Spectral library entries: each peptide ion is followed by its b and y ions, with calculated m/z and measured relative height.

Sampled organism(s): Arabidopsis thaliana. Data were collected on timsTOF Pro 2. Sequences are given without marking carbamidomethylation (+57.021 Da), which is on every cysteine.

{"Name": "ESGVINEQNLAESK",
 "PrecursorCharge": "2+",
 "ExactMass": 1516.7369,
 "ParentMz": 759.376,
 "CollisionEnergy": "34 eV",
 "peak_mz": [274.103, 363.187, 373.172, 434.225, 486.256, 547.309, 600.299, 661.352, 789.410, 918.453, 1032.496, 1084.527, 1145.580, 1301.670],
 "height": [100, 57, 51, 39, 51, 86, 59, 49, 34, 81, 65, 20, 44, 40],
 "annotation": ["b3", "y3", "b4", "y4", "b5", "y5", "b6", "y6", "y7", "y8", "y9", "b10", "y10", "y12"]}

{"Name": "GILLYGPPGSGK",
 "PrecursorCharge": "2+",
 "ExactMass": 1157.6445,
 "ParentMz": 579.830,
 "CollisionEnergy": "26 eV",
 "peak_mz": [284.197, 397.281, 542.293, 599.315, 714.419, 762.378, 875.462, 988.546],
 "height": [62, 72, 100, 24, 34, 36, 43, 44],
 "annotation": ["b3", "b4", "y6", "y7", "b7", "y8", "y9", "y10"]}

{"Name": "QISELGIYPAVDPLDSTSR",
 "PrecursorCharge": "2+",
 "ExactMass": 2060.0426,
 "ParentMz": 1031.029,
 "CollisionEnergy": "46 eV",
 "peak_mz": [450.231, 458.225, 571.309, 628.330, 741.414, 775.394, 890.421, 904.477, 1060.527, 1072.567, 1157.580, 1320.643],
 "height": [21, 75, 100, 60, 90, 42, 51, 58, 59, 44, 49, 51],
 "annotation": ["y4", "b4", "b5", "b6", "b7", "y7", "y8", "b8", "y10", "b10", "y11", "y12"]}

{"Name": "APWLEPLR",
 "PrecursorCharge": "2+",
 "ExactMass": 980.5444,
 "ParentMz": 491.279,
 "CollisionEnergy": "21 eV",
 "peak_mz": [355.176, 385.256, 514.298, 597.303, 627.382, 807.440, 813.462, 910.515],
 "height": [55, 94, 44, 65, 100, 37, 73, 64],
 "annotation": ["b3", "y3", "y4", "b5", "y5", "b7", "y6", "y7"]}

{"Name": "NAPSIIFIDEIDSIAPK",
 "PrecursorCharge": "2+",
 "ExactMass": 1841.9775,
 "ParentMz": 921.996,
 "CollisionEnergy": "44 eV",
 "peak_mz": [244.166, 315.203, 370.172, 428.287, 483.256, 596.340, 630.346, 743.409, 743.430, 872.472, 987.499, 1100.562, 1100.583, 1247.652, 1360.736],
 "height": [95, 38, 79, 65, 70, 21, 43, 93, 85, 52, 24, 100, 84, 66, 51],
 "annotation": ["y2", "y3", "b4", "y4", "b5", "b6", "y6", "b7", "y7", "y8", "y9", "b10", "y10", "y11", "y12"]}

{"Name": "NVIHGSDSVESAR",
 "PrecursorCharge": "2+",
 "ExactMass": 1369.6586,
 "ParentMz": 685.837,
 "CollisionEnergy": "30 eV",
 "peak_mz": [462.231, 464.262, 521.283, 648.331, 723.342, 850.390, 907.412, 1044.470, 1157.555],
 "height": [24, 73, 100, 33, 67, 27, 64, 69, 23],
 "annotation": ["y4", "b4", "b5", "y6", "b7", "y8", "y9", "y10", "y11"]}

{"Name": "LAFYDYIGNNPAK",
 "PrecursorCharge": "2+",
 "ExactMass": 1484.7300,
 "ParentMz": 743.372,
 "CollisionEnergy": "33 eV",
 "peak_mz": [315.203, 332.197, 429.246, 543.289, 600.310, 610.287, 713.394, 773.350, 876.457, 991.484, 1154.548, 1301.616],
 "height": [57, 62, 52, 20, 24, 15, 100, 38, 19, 40, 65, 36],
 "annotation": ["y3", "b3", "y4", "y5", "y6", "b5", "y7", "b6", "y8", "y9", "y10", "y11"]}

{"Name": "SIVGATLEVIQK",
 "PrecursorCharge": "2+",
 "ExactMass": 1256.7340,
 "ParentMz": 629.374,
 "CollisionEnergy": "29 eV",
 "peak_mz": [388.255, 428.250, 487.324, 529.298, 616.366, 729.451, 830.498, 870.493, 901.535, 958.557, 1057.625],
 "height": [90, 94, 97, 71, 83, 44, 45, 52, 80, 100, 88],
 "annotation": ["y3", "b5", "y4", "b6", "y5", "y6", "y7", "b9", "y8", "y9", "y10"]}

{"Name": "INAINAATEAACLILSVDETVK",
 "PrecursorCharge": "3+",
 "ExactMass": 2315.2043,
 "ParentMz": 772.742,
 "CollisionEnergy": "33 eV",
 "peak_mz": [299.171, 591.298, 597.336, 668.373, 690.367, 769.420, 777.399, 890.483, 898.463, 1003.567, 1313.652],
 "height": [100, 77, 7, 54, 88, 71, 16, 62, 17, 15, 51],
 "annotation": ["b3", "y5", "b6", "b7", "y6", "b8", "y7", "y8", "b9", "y9", "b13"]}

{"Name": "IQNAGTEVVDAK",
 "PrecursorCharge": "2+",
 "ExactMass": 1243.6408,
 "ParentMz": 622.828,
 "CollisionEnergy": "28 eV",
 "peak_mz": [660.356, 761.404, 818.425, 889.463, 1003.505, 1131.564],
 "height": [100, 58, 57, 13, 24, 50],
 "annotation": ["y6", "y7", "y8", "y9", "y10", "y11"]}

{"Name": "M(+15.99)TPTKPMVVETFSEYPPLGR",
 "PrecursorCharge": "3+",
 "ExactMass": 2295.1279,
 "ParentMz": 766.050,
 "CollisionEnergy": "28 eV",
 "peak_mz": [442.277, 451.727, 539.330, 565.783, 648.317, 702.393, 733.357, 797.878, 831.436, 879.410, 902.447, 918.468, 1024.530, 1033.005, 1065.536, 1166.584, 1231.606, 1295.627],
 "height": [68, 64, 69, 95, 81, 58, 64, 100, 62, 48, 27, 75, 93, 89, 61, 52, 50, 23],
 "annotation": ["y4", "b8(2+)", "y5", "b10(2+)", "y11(2+)", "y6", "b13(2+)", "b14(2+)", "y7", "b15(2+)", "b8", "y8", "y18(2+)", "b18(2+)", "y9", "y10", "b11", "y11"]}

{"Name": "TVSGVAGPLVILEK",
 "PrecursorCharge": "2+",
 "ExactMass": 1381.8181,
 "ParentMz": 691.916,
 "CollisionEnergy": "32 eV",
 "peak_mz": [345.177, 389.239, 444.245, 515.282, 811.529, 868.550, 939.587, 1095.677, 1182.709],
 "height": [100, 72, 49, 27, 46, 84, 18, 72, 52],
 "annotation": ["b4", "y3", "b5", "b6", "y7", "y8", "y9", "y11", "y12"]}

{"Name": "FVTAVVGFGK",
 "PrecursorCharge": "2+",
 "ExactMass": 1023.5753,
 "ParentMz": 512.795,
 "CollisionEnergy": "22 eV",
 "peak_mz": [247.144, 348.192, 419.229, 507.293, 606.361, 677.398, 778.446, 877.514],
 "height": [32, 45, 84, 65, 45, 26, 100, 35],
 "annotation": ["b2", "b3", "b4", "y5", "y6", "y7", "y8", "y9"]}